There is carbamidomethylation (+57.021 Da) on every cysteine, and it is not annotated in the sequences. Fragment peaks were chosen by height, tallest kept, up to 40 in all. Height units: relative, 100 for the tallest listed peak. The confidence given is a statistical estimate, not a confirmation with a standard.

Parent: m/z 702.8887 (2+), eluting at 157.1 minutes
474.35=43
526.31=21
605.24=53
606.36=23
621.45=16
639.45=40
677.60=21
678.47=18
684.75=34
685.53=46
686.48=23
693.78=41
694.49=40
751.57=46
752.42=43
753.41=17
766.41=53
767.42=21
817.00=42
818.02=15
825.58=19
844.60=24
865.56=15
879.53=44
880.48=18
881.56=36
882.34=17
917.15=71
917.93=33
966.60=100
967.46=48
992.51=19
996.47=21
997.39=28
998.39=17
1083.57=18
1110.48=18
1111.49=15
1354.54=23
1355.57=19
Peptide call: GLLELIDTEVFR (high, 90%)
Mods: none
Elemental formula: C64H105N15O20
Theoretical neutral mass: 1403.7660 Da
Taxon: Magallana gigas
Precursor neutral mass: 1403.763 Da
Stretches of unproven order: G1-E4, D7-V10, F11-R12
Marked peaks: 526.31 b5 | 621.45 b6-H2O | 639.45 b6 | 693.78 prec-H2O²⁺ | 766.41 y6 | 767.42 y6+i | 879.53 y7 | 880.48 y7+i | 966.60 b9-H2O | 967.46 b9-H2O+i | 992.51 y8 | 1083.57 b10

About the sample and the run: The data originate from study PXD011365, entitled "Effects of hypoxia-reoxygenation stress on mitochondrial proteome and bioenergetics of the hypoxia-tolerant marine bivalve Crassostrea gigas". Sampled organism(s): Magallana gigas. Sample details: material: gill mitochondria; extract: phosphoprotein-enriched mitochondrial proteins. The proteins were cleaved with trypsin. Fragmentation used: CID. Fragment m/z values are accurate only to about 0.5.